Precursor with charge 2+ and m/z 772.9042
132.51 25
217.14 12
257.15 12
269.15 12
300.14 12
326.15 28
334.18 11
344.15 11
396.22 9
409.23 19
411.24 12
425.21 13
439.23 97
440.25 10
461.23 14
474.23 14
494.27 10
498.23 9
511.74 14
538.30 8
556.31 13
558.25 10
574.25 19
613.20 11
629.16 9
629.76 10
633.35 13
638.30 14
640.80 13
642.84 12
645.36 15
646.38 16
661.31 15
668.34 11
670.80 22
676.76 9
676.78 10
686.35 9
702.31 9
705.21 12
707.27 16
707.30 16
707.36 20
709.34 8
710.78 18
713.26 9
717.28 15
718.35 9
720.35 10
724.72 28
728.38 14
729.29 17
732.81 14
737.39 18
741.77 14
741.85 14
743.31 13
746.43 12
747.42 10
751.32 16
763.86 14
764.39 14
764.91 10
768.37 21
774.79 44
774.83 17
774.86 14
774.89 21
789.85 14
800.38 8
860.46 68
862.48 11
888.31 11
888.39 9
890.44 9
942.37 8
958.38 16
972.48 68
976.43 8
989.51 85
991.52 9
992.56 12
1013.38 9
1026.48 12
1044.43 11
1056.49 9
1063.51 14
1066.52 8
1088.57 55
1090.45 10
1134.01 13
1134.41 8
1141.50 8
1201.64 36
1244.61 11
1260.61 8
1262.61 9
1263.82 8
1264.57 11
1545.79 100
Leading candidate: AGGGTIVENTTQGIAR
Posterior probability: 90%
Theoretical neutral mass: 1543.7954 Da
Intensity explained: 32%
Neutral mass: 1543.794 Da
Residues whose order the peaks leave open: G2-T5, T11-R16
Fragment ions:
- b5-H2O, 326.15
- b5, 344.15
- b6-H2O, 439.23
- b7-H2O, 538.30
- b7, 556.31
- y12-H2O++, 642.84
- y6, 645.36
- y15-H2O++, 728.38
- y15++, 737.39
- y7, 746.43
- prec-NH3++, 764.39
- y8, 860.46
- y9-NH3, 972.48
- y9, 989.51
- y10, 1088.57
- y11, 1201.64

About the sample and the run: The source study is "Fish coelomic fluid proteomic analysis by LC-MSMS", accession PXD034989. Protein digestion was performed with trypsin. Spectra were acquired on timsTOF Pro.